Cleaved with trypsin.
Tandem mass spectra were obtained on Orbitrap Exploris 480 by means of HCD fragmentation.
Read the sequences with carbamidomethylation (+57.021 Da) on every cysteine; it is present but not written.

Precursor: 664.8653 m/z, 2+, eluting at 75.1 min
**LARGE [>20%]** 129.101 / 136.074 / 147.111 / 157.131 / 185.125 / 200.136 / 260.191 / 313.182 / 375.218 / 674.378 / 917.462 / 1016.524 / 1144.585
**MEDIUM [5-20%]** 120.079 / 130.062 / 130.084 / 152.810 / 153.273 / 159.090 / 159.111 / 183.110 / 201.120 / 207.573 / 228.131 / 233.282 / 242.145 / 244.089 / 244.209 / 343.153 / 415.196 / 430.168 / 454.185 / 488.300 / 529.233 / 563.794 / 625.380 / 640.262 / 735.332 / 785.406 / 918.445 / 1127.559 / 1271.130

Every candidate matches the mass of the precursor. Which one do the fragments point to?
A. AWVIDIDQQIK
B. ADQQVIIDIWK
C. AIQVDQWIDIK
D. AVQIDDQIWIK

Option C: AIQVDQWIDIK.

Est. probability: 0.99
Assignments:
- y1-H2O, 129.10
- y1-NH3, 130.08
- y1, 147.11
- a2, 157.13
- immonium W, 159.09
- b2, 185.13
- internal QV-CO, 200.14
- internal QV, 228.13
- internal IQ, 242.15
- internal DQ, 244.09
- y2, 260.19
- b3, 313.18
- internal QVD, 343.15
- y3, 375.22
- internal DQW, 430.17
- y4, 488.30
- internal VDQW, 529.23
- y9-H2O^2+, 563.79
- y5, 674.38
- y6-NH3, 785.41
- y7, 917.46
- y8, 1016.52
- y9-NH3, 1127.56
- y9, 1144.59